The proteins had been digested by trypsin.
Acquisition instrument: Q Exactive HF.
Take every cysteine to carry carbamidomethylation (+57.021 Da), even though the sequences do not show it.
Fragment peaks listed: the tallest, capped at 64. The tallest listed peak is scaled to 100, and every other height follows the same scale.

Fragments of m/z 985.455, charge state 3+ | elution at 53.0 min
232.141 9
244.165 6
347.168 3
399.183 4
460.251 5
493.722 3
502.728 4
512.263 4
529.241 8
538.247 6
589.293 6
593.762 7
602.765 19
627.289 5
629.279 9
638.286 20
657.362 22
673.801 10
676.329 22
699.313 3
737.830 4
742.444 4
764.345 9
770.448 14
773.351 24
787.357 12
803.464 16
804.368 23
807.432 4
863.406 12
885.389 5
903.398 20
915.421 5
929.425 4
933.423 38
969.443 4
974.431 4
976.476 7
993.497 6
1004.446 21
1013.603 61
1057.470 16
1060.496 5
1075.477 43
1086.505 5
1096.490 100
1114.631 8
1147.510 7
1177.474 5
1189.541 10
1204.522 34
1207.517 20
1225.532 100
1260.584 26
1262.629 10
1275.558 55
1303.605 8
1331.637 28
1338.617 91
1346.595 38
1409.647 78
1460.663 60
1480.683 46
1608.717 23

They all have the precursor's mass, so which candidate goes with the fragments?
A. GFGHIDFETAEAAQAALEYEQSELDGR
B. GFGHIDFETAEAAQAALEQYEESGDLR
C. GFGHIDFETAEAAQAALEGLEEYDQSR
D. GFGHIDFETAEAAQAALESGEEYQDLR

The answer is A.

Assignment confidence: 99%
Fragment annotation: 232.14 y2 | 347.17 y3 | 460.25 y4 | 589.29 y5 | 676.33 y6 | 933.42 y8 | 1096.49 y9 | 1225.53 y10 | 1338.62 y11 | 1409.65 y12 | 1480.68 y13 | 399.18 b4 | 512.26 b5 | 627.29 b6 | 903.40 b8 | 1004.45 b9 | 502.73 b9(2+) | 1075.48 b10 | 538.25 b10(2+) | 1204.52 b11 | 602.77 b11(2+) | 1275.56 b12 | 638.29 b12(2+) | 1346.60 b13 | 673.80 b13(2+) | 737.83 b14(2+) | 773.35 b15(2+) | 787.36 y7-NH3 | 915.42 y8-H2O | 1207.52 y10-H2O | 885.39 b8-H2O | 493.72 b9-H2O(2+) | 1057.47 b10-H2O | 529.24 b10-H2O(2+) | 593.76 b11-H2O(2+) | 629.28 b12-H2O(2+) | 764.35 b15-H2O(2+)